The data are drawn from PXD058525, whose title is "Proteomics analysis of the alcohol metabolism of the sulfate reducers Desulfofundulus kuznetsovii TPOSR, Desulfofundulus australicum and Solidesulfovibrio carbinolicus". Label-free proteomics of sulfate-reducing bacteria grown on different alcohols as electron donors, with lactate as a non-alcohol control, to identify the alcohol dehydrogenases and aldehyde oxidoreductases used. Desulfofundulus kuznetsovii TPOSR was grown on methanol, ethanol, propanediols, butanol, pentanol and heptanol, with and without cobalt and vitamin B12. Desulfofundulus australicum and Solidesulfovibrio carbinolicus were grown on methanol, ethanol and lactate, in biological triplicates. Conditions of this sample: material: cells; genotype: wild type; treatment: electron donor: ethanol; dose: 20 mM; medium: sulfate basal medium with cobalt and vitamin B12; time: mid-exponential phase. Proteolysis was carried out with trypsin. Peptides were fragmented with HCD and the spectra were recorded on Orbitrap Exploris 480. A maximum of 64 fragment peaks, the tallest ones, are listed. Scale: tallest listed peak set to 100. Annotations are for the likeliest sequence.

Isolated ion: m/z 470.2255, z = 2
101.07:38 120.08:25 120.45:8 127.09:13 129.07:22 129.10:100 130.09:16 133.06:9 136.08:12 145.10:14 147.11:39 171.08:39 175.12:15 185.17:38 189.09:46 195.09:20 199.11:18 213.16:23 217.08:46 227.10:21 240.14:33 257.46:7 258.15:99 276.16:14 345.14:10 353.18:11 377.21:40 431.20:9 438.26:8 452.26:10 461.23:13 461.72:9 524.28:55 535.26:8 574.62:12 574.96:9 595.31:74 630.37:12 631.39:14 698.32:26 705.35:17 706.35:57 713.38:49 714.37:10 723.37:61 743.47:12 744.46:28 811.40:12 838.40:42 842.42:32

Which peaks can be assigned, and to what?
- y1-18, 129.10
- y2-18, 258.15
- y5, 595.31
- y6, 723.37
- y6-17, 706.35
- y4, 524.28
- b2, 217.08
- a2, 189.09
- y7, 838.40
- y3, 377.21
- y1, 147.11
- immonium Q, 101.07
- immonium F, 120.08
- y6-18, 705.35
- y1-17, 130.09
- y2, 276.16
- y6-18^2+, 353.18
- b3, 345.14
- parent-17^2+, 461.72

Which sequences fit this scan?
TDQAFTEK (almost certain, 99%)

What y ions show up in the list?
y1, y2, y3, y4, y5, y6 and y7.

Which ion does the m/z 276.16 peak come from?
For m/z 276.16, the assignment is y2: the last 2 residues (EK), charge 1+.

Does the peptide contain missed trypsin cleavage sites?
Zero.